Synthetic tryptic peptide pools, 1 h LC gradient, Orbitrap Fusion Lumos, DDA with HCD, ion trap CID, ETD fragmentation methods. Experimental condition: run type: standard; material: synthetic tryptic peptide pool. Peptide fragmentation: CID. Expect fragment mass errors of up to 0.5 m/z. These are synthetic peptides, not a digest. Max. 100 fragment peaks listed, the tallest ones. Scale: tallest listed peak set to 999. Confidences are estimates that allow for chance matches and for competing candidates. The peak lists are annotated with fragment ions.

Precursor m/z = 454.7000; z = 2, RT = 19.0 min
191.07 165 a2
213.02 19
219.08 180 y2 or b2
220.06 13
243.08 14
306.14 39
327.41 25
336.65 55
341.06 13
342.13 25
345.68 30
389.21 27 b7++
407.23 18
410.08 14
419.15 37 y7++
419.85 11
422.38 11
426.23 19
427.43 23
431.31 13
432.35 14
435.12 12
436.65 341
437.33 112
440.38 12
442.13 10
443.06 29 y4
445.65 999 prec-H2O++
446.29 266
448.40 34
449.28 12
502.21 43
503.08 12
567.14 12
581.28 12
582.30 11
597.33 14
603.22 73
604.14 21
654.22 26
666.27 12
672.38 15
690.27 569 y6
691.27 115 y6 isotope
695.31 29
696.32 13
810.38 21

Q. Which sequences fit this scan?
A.
#1 AFSC(cam)HSSL | 98%

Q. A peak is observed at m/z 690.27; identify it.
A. The m/z 690.27 peak is y6, meaning the last 6 residues (SCHSSL), charge 1+.

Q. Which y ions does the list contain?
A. y4, y6 and y7.